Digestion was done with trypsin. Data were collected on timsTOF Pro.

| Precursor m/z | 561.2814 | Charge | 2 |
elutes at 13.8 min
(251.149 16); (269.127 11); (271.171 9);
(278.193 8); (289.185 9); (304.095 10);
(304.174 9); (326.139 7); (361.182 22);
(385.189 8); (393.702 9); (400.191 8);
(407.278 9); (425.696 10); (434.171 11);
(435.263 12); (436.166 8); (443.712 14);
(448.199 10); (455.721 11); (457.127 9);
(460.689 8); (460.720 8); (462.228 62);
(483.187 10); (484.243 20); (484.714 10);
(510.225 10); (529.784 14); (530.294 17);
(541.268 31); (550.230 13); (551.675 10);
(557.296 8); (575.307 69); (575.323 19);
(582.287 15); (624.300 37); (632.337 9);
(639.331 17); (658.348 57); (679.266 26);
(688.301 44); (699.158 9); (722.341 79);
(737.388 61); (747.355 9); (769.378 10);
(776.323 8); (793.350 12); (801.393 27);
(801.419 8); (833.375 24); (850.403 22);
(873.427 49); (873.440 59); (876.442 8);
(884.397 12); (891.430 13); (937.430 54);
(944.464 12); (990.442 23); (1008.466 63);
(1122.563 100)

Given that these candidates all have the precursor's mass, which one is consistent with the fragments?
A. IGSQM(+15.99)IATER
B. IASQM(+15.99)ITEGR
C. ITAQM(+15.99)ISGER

B, IASQM(+15.99)ITEGR.

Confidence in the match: 0.99
Assigned peaks: {"361.182": "y3", "462.228": "y4", "575.307": "y5", "722.341": "y6", "850.403": "y7", "937.430": "y8", "1008.466": "y9", "557.296": "y5-H2O", "658.348": "y6-CH4SO", "833.375": "y7-NH3", "873.427": "y8-CH4SO", "944.464": "y9-CH4SO"}